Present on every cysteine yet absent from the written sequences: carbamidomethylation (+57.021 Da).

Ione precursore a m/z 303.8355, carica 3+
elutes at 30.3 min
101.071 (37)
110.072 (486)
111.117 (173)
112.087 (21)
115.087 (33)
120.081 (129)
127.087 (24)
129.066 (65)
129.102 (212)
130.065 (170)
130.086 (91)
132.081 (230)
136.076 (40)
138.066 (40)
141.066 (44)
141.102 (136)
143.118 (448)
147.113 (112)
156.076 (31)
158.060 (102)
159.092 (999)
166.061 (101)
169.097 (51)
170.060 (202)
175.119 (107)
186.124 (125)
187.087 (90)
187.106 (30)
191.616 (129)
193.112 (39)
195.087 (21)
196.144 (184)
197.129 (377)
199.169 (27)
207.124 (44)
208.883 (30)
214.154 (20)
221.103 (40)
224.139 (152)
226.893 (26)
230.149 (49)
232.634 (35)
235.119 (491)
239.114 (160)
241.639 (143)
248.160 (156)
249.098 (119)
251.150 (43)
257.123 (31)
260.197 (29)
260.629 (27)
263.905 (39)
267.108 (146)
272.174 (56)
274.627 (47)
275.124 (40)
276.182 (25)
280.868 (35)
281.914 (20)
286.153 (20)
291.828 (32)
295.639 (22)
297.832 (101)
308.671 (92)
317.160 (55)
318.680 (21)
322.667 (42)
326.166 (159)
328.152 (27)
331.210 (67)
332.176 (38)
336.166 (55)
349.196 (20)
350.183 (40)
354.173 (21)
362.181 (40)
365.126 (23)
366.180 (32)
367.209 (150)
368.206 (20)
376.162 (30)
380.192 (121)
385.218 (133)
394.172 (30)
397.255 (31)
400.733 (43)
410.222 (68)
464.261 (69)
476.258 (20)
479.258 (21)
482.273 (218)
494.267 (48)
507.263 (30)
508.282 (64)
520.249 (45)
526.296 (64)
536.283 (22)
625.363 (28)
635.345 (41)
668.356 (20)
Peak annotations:
101.071: a1
110.072: imm. H
129.102: y1-H2O
130.086: y1-NH3
147.113: y1
159.092: imm. W
193.112: y3^2+
214.154: a2
224.139: b2-H2O
230.149: y2-H2O
232.634: y4-H2O^2+
241.639: y4^2+
248.160: y2
297.832: prec-H2O^3+
322.667: b5-H2O^2+
326.166: y5-NH3^2+
336.166: int PHT
367.209: y3-H2O
385.218: y3
410.222: b3-H2O
464.261: y4-H2O
482.273: y4
507.263: b4-H2O
668.356: y5
First choice: QLWPHTK, 99%
Modified residues: none
Calculated mass: 908.4868 Da
Mass error: -2.4 ppm
Intensity explained: 38%
Bonds covered: 5 of 6
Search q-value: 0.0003
Precursor neutral mass: 908.485 Da

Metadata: The peptides result from digestion with trypsin. Mass spectrometer Q Exactive HF, fragmentation HCD.